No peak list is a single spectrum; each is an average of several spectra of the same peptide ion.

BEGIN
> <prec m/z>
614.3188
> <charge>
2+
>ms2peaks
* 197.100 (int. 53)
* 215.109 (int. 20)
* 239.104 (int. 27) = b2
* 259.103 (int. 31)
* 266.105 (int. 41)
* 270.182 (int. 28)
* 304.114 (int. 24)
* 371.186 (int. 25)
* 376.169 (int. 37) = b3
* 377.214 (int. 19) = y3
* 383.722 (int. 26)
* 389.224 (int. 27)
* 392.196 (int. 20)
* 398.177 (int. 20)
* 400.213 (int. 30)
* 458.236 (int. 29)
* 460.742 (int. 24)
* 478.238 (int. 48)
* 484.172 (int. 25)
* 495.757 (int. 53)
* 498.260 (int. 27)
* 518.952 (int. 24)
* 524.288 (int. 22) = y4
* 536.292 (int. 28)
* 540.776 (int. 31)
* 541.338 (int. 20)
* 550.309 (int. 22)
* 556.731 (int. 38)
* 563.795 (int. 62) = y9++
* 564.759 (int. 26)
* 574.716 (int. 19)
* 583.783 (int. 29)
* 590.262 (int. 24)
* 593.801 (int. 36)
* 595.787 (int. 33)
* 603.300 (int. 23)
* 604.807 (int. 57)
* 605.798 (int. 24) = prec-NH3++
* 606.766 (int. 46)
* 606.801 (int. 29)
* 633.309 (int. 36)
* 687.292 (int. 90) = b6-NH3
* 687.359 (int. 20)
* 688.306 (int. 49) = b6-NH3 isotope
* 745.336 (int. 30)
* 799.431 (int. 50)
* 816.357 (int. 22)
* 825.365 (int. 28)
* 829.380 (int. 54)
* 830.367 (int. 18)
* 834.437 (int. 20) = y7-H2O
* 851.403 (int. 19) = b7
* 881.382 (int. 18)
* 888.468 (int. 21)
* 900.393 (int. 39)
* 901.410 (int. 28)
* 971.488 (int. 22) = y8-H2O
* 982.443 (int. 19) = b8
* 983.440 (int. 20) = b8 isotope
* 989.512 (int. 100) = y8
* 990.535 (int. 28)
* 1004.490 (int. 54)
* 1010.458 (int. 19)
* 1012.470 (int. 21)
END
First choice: THHSQLFMVK
P(correct): 99%
Formula: C55H86N16O14S; Calculated mass: 1226.6230 Da; Backbone bonds with an ion: 6 of 9; Stretches of unproven order: S4-L6, V9-K10

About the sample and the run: Sample: Zea mays. For these spectra the fragmentation method was CID.